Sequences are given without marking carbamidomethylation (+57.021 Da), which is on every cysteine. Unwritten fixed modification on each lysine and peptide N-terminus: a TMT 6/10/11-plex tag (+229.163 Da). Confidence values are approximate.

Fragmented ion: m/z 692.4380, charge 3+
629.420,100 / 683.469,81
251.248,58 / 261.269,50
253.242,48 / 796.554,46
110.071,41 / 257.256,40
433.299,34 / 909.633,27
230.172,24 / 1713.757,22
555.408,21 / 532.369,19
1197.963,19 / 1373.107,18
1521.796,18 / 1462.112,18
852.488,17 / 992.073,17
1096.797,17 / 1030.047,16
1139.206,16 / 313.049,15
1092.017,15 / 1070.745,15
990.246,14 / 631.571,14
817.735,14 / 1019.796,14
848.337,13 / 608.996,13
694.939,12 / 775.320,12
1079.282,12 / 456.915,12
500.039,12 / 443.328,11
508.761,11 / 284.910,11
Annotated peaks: 433.299 = y2 +GK; 532.369 = y3 +V; 629.420 = y4 +P; 555.408 = b3 +IVL; 683.469 = b4 +Q; 796.554 = b5 +L; 909.633 = b6 +I; 110.071 = immonium H; 230.172 = cleaved tag
Leading candidate: IVLQLIALTDHPVGK (0.99)
Modifications: only the fixed ones
Molecular formula: C91[13C]8H169N21[15N]2O24
Calculated monoisotopic mass: 2074.2920 Da
Protein: Fibronectin type-III domain-containing protein (MGAL_10B018343, A0A8B6G0F8)
Position in protein: 576-590
Species: Mytilus galloprovincialis
Precursor neutral mass: 2074.292 Da
Order not fixed by the main ion series: I1-L3, A7-H11, G14-K15

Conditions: Sample source (organism): Mytilus galloprovincialis. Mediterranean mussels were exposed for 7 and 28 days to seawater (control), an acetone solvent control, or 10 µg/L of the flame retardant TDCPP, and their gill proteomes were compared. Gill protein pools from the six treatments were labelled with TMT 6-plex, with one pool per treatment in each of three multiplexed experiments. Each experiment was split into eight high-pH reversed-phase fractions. Cleaved with trypsin. The experiment used LTQ Orbitrap Elite as its mass spectrometer.